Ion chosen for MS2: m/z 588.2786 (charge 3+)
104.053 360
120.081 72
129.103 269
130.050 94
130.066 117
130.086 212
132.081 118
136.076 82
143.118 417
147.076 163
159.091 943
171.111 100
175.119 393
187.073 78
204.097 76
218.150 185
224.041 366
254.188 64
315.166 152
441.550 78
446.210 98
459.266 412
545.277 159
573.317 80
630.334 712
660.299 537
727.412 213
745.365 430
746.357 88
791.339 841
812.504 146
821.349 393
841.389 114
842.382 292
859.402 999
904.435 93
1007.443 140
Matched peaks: {"y1": 175.119, "y7": 745.365, "y8": 859.402, "b3": 315.166, "b4": 446.210, "b5": 545.277, "b6": 660.299, "b7": 791.339, "b8": 904.435, "y8-H2O": 841.389, "y8-NH3": 842.382, "int. GE": 187.073, "immonium M": 104.053}
Potential peptides:
1. KGEMVDMINNGNGEVR: 99%
Mods: none
Chemical formula: C70H119N23O26S2
Monoisotopic mass: 1761.8138 Da
Matched intensity: 45%
Bond coverage: 8 of 15
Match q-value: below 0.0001

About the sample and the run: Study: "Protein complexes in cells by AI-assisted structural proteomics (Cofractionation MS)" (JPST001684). Organism(s): Bacillus subtilis subsp. subtilis str. 168. Sample details: strain: 168. enzyme=trypsin. The data come from Q Exactive.